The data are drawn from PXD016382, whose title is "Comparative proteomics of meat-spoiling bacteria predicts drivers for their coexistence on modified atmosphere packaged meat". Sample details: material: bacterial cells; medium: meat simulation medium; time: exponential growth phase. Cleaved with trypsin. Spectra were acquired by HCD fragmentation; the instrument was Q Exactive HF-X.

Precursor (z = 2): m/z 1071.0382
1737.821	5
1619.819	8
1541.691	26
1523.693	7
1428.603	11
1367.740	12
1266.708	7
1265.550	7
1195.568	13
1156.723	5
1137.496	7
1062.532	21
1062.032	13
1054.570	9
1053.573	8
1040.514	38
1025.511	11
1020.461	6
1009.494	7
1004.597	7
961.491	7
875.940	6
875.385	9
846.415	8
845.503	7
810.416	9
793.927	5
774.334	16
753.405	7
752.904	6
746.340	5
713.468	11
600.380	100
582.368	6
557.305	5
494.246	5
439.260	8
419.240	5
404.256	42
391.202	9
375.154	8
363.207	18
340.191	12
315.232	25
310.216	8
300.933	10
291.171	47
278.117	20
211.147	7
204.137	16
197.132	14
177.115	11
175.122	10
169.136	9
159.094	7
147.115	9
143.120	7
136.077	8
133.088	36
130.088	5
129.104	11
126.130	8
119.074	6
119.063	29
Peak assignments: 147.115 = y1 +K; 204.137 = y2 +G; 291.171 = y3 +S; 404.256 = y4 +L; 600.380 = y6 +PV; 713.468 = y7 +L; 1004.597 = y9 +QY; 1367.740 = y12 +TFD; 752.904 = y13 2+ +H; 1619.819 = y14 +N[+0.9840]; 810.416 = y14 2+; 875.940 = y15 2+ +M; 278.117 = b3 +GYG; 391.202 = b4 +I; 774.334 = b7 +MN[+0.9840]H; 875.385 = b8 +T; 1265.550 = b11 +FDQ; 1428.603 = b12 +Y; 1541.691 = b13 +L; 1737.821 = b15 +PV; 129.104 = y1-H2O; 130.088 = y1-NH3; 582.368 = y6-H2O; 1523.693 = b13-H2O; 363.207 = a4; 746.340 = a7; 1062.032 = prec-H2O 2+; 1062.532 = prec-NH3 2+; 169.136 = internal PV-CO; 197.132 = internal PV; 211.147 = internal LP; 310.216 = internal LPV; 136.077 = Y immonium; 753.405 = y13 2+ M+1
Rank 1: GYGIMN[+0.9840]HTFDQYLPVLSGK (0.98)
Modified residues: deamidation on N6
Mass error: +14.9 ppm
Share of listed intensity explained: 61%
Bond coverage: 14 of 18
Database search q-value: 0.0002
From protein: Large ribosomal subunit assembly factor BipA (typA, A0A2R8A0V0)
Protein positions: 465-483
Observed mass: 2140.062 Da